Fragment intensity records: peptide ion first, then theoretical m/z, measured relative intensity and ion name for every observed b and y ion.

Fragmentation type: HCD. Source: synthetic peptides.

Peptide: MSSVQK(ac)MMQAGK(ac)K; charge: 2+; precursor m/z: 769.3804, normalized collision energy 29
835.416;999 <y7>
1005.522;829 <y8>
1133.581;659 <y9>
704.376;539 <y6>
445.277;400 <y4>
374.240;350 <y3>
567.294;230 <y9++>
573.336;230 <y5>
147.113;160 <y1>
306.112;140 <b3>
1232.649;140 <y10>
1319.681;140 <y11>
219.080;130 <b2>
703.344;120 <b6>
317.218;100 <y2>
533.239;90 <b5>
834.385;90 <b7>
405.180;80 <b4>
616.828;70 <y10++>
660.344;60 <y11++>
1406.713;60 <y12>
703.860;30 <y12++>
503.265;20 <y8++>
965.425;20 <b8>
1391.648;20 <b12>

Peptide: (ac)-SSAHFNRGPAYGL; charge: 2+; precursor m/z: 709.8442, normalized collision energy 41
994.510;999 <y9>
425.178;799 <b4>
450.210;509 <b8++>
847.442;490 <y8>
1131.569;330 <y10>
189.123;300 <y2>
421.699;270 <b7++>
498.736;250 <b9++>
132.102;240 <y1>
534.255;230 <b10++>
899.412;170 <b8>
572.246;160 <b5>
352.187;150 <y3>
733.399;130 <y7>
217.082;120 <b2>
288.119;110 <b3>
566.288;100 <y10++>
686.289;100 <b6>
842.390;100 <b7>
1067.502;100 <b10>
1202.607;100 <y11>
577.298;70 <y6>
996.465;10 <b9>
1289.639;10 <y12>

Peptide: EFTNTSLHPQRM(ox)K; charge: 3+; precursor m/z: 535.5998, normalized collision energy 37
675.361;999 <y5>
338.184;341 <y5++>
557.295;244 <y9++>
614.317;219 <y10++>
406.713;171 <y6++>
664.841;171 <y11++>
812.420;171 <y6>
506.771;146 <y8++>
656.326;97 <b11++>
147.113;61 <y1>
578.308;61 <y4>
277.118;49 <b2>
294.148;49 <y2>
925.504;49 <y7>
450.249;37 <y3>
463.255;37 <y7++>
1012.536;37 <y8>

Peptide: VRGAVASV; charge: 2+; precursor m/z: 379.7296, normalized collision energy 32
554.341;999 <b6>
483.304;789 <b5>
205.118;719 <y2>
118.086;699 <y1>
641.373;480 <b7>
384.235;300 <b4>
256.177;90 <b2>
313.198;30 <b3>
276.155;10 <y3>
321.190;10 <b7++>
659.383;10 <y7>

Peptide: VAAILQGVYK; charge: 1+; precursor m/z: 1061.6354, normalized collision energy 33
242.150;999 <b3>
355.234;839 <b4>
466.266;839 <y4>
707.409;629 <y6>
653.398;509 <b7>
594.325;500 <y5>
310.176;370 <y2>
468.318;300 <b5>
752.466;200 <b8>
171.113;160 <b2>
820.493;160 <y7>
891.530;140 <y8>
596.377;130 <b6>
147.113;80 <y1>
409.245;70 <y3>
962.567;70 <y9>
915.530;30 <b9>